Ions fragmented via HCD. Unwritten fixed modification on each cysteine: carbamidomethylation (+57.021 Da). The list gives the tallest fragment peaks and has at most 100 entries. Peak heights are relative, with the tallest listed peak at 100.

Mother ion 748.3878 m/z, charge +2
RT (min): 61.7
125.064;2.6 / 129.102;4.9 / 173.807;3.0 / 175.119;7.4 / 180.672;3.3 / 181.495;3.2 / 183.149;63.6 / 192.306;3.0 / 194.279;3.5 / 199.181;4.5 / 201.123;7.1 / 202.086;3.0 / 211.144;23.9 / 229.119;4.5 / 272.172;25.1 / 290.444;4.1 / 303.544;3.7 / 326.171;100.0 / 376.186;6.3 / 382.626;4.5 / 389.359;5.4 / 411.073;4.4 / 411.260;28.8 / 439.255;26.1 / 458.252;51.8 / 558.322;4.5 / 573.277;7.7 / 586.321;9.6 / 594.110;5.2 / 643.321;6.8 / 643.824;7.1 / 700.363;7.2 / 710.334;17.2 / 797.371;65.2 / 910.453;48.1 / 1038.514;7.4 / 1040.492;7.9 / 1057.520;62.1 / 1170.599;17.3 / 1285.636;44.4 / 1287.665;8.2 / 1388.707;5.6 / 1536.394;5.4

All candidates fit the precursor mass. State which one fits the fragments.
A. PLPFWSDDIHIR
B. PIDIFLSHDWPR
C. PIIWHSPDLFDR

B; PIDIFLSHDWPR. Tally of matched b and y ions: 4 for A, 16 for B and 4 for C.

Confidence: high, 99%
Annotated peaks:
175.12 y1
183.15 a2
201.12 int LS
211.14 b2
229.12 int ID
272.17 y2
326.17 b3
376.19 int DIF
411.26 a4
439.26 b4
458.25 y3
573.28 y4
586.32 b5
643.32 y10++
643.82 y10++ isotope
710.33 y5
797.37 y6
910.45 y7
1038.51 b9
1040.49 y8-NH3
1057.52 y8
1170.60 y9
1285.64 y10